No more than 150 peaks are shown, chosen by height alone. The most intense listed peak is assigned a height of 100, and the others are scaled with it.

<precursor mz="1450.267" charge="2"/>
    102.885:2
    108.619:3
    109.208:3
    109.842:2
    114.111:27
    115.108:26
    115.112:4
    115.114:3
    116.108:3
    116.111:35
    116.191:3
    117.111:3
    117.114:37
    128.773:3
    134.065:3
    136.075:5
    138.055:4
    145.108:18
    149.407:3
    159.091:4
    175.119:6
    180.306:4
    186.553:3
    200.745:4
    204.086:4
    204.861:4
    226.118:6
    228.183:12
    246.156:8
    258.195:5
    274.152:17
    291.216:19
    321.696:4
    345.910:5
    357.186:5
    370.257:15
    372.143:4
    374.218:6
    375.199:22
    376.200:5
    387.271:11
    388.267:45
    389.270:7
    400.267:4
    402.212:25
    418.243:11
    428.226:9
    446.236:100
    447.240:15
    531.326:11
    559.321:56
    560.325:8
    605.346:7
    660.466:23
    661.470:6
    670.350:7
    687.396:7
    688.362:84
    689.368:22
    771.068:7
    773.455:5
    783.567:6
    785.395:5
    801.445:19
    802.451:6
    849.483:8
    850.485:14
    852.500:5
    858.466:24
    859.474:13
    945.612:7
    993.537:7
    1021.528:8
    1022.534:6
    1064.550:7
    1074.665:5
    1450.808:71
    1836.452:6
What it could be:
* [+144.1021]-ETAIELGYLTAEQFDEWVK[+144.1021]PK[+144.1021] (prob. 90%)
Molecular formula: C126[13C]9H207N28[15N]3O39 | Calculated monoisotopic mass: 2898.5380 Da | Matched intensity: 74% | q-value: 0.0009 | Precursor neutral mass: 2898.519 Da | Residues whose order the peaks leave open: L9-D15, W17-V18
Labelled peaks:
mz,ion
114.111,reporter
115.108,reporter
115.112,reporter
115.114,reporter
116.108,reporter
116.111,reporter
117.111,reporter
117.114,reporter
136.075,imm Y
145.108,tag ion
159.091,imm W
246.156,a1
274.152,b1
291.216,y1
357.186,b2-H2O
370.257,y2-H2O
375.199,b2
376.200,b2 13C
388.267,y2
389.270,y2 13C
418.243,a3
428.226,b3-H2O
446.236,b3
447.240,b3 13C
531.326,a4
559.321,b4
560.325,b4 13C
660.466,y3
661.470,y3 13C
670.350,b5-H2O
687.396,internal EWVK[+144.1021]
688.362,b5
689.368,b5 13C
773.455,a6
801.445,b6
802.451,b6 13C
858.466,b7
859.474,b7 13C
945.612,y5
993.537,a8
1021.528,b8
1022.534,b8 13C
1074.665,y6

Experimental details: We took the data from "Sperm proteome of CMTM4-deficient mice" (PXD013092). Organism(s): Mus musculus. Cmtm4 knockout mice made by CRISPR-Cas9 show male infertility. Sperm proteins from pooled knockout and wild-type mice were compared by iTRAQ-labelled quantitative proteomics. Conditions of this sample: material: sperm; itraq mix: Cmtm4 knockout and wild type. Proteolysis: trypsin. Instrument of acquisition: Q Exactive.